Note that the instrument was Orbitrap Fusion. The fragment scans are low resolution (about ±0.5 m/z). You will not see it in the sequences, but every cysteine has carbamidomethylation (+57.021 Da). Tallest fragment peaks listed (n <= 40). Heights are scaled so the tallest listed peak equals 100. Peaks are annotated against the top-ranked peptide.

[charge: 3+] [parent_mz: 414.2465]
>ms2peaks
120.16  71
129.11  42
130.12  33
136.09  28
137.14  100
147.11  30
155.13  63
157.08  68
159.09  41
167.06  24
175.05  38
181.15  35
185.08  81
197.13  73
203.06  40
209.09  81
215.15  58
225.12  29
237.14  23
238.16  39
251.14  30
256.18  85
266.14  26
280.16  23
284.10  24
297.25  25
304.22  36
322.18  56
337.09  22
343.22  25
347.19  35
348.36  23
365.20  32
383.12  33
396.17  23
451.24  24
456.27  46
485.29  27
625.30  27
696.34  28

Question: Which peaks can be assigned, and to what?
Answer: 155.13 [y(1) +K[Label:13C(6)15N(2)]], 256.18 [y(2) +T], 485.29 [y(4) +TQ], 185.08 [b(2) +LA], 322.18 [b(3) +H], 197.13 [b(4) 2+ +A], 137.14 [y(1)-H2O], 451.24 [y(8)-H2O 2+], 167.06 [b(2)-H2O], 157.08 [a(2)]

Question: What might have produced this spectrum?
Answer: LAHALLHTQTK[Label:13C(6)15N(2)]
Est. probability: 0.99

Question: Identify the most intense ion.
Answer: That peak, m/z 137.14, is y(1)-H2O: the last residue (K), charge 1+ after loss of water.

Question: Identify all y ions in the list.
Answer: y1, y2 and y4.

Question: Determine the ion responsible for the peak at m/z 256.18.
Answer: Assignment for m/z 256.18: y(2), i.e. the last 2 residues (TK), charge 1+.

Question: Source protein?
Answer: Rab3 GTPase-activating protein non-catalytic subunit (RAB3GAP2, Q9H2M9), residues 1312 to 1322.